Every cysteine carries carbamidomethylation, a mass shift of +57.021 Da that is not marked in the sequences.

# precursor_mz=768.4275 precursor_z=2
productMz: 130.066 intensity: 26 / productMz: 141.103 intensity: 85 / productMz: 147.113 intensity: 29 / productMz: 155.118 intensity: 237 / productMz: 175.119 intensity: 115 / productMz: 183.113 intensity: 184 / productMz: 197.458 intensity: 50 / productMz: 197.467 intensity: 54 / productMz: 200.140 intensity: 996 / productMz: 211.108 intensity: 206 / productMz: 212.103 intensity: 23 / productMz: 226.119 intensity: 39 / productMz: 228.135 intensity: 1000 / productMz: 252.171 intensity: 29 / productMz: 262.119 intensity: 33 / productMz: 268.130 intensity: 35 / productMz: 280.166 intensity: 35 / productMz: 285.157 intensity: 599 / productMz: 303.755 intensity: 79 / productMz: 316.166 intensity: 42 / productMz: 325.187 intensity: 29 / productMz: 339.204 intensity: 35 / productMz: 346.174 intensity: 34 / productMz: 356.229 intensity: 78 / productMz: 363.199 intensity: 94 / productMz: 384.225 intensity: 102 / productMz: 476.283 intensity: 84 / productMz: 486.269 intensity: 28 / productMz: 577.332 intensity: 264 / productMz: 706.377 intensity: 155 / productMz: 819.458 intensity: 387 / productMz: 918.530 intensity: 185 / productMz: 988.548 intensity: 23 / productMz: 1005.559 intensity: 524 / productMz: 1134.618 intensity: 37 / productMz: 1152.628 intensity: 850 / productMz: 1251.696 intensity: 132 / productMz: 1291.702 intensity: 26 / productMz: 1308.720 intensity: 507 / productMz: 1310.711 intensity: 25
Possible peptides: {"NIGVFSVIETLSTR": 0.99}
Modified residues: none
Precursor mass error: +3.2 ppm
Matched intensity: 86%
Cleavages seen: 11 of 13
Neutral mass: 1534.840 Da
Order not shown by the fragments: N1-I2, S12-T13
Assignments: b2 = 228.135 | a2 = 200.140 | y10 = 1152.628 | b3 = 285.157 | y9 = 1005.559 | y12 = 1308.720 | y7 = 819.458 | y5 = 577.332 | b2-NH3 = 211.108 | y8 = 918.530 | y6 = 706.377 | y11 = 1251.696 | y1 = 175.119 | b4 = 384.225 | y3 = 363.199 | y4 = 476.283 | a4 = 356.229 | y10-H2O = 1134.618 | b3-NH3 = 268.130 | y3-NH3 = 346.174 | y12-NH3 = 1291.702

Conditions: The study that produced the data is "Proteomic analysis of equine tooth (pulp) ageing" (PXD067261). The material is from Equus caballus. The sample: material: dental pulp of cheek tooth; extract: guanidine hydrochloride extract. Protease: trypsin. MS instrument: Q Exactive HF.